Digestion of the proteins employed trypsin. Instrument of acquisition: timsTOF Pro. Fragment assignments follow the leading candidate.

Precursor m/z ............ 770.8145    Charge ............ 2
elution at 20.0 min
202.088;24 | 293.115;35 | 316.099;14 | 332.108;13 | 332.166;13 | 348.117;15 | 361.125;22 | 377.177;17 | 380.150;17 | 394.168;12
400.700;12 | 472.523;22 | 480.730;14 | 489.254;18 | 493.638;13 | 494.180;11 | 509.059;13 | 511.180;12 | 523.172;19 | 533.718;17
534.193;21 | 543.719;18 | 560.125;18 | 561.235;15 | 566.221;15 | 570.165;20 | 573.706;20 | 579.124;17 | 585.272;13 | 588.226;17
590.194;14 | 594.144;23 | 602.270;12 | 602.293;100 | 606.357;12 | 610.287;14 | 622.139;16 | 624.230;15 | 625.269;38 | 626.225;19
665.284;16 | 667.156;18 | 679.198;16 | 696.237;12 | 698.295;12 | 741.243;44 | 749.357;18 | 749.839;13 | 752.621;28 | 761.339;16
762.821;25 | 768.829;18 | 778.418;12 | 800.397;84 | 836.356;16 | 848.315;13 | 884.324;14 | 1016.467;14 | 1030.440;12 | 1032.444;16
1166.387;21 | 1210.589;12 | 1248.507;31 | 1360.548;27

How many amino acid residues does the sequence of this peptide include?
13 residues long.

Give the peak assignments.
{"y5+": 602.293, "y7+": 800.397, "b6+": 741.243, "b2+": 293.115, "y11+": 1248.507, "y12-NH3+": 1360.548, "y3+": 377.177, "b3+": 380.150, "y5-NH3+": 585.272, "b4+": 511.180, "y7++": 400.700, "y9+": 1030.440}

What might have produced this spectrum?
YESMDDPTPQSDR, 99%

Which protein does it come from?
Sorbitol dehydrogenase (CCNA_02929, A0A0H3CDG6), residues 14 to 26.